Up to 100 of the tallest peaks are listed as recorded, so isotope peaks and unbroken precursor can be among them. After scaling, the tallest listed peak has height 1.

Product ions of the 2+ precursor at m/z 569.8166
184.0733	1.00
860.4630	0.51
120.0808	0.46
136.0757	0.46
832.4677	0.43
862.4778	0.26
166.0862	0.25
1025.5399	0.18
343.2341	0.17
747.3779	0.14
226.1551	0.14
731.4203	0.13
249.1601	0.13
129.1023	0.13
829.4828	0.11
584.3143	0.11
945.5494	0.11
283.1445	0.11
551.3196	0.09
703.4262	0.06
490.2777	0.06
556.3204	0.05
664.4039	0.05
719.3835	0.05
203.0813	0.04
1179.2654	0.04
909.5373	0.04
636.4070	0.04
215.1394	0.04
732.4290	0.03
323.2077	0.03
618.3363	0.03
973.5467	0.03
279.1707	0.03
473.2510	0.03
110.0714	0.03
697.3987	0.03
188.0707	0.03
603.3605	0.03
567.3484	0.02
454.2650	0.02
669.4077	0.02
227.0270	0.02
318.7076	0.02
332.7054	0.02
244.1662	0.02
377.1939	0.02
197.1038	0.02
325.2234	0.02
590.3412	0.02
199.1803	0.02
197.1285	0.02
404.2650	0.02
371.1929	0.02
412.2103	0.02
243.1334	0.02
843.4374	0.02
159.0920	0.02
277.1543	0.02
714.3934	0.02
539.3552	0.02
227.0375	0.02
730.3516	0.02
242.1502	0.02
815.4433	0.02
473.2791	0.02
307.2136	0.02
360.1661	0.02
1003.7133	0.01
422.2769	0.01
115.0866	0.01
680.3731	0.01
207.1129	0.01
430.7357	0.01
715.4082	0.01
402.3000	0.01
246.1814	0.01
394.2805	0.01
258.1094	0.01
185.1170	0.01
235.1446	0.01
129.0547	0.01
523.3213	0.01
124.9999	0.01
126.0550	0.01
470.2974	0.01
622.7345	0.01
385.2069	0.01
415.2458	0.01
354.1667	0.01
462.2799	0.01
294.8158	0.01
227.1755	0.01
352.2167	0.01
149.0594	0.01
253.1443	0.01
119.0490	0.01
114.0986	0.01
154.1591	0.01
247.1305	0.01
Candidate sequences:
* LYGRLQELF (prob. 99%)
PTMs: none
Calculated mass: 1137.6182 Da
Error: +0.4 ppm
Bond coverage: 7 of 8
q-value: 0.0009
Protein match: Bridge-like lipid transfer protein family member 1 (BLTP1, Q2LD37)
Location: 144-152
Taxon: Homo sapiens
Peak identities:
860.46  b7+
120.08  Imm-F
136.08  Imm-Y
832.47  a7+
862.48  y7+
166.09  y1+
1025.54  y8+
731.42  b6+
249.16  a2+
945.55  a8+
703.43  a6+
490.28  b4+
215.14  EL-CO internal
732.43  b6+ isotope
973.55  b8+
279.17  y2+
473.25  b4-NH3+
603.36  b5+
377.19  YGR internal
371.19  LQE internal
243.13  EL internal
843.44  b7-NH3+
277.15  b2+
714.39  b6-NH3+
242.15  LQ internal
430.74  b7++
258.11  QE internal
462.28  a4+

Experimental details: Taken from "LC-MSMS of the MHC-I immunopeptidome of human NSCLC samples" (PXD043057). The sample was prepared from Homo sapiens. Proteogenomic study of the MHC class I immunopeptidome of primary non-small cell lung cancer tumors, using sample-specific RNA-seq databases to identify MHC I-associated peptides and classify them as mutated or unmutated tumor antigens. All runs are tumor samples from individual patients, some injected twice, with no treatment or control groups. Sample conditions: material: lung tumor tissue; clinical group: non-small cell lung carcinoma; extract: MHC class I immunoprecipitation (W6/32), eluted peptides. Protease treatment was omitted before the peptides were measured. Measurements were performed with orbitrap as the instrument.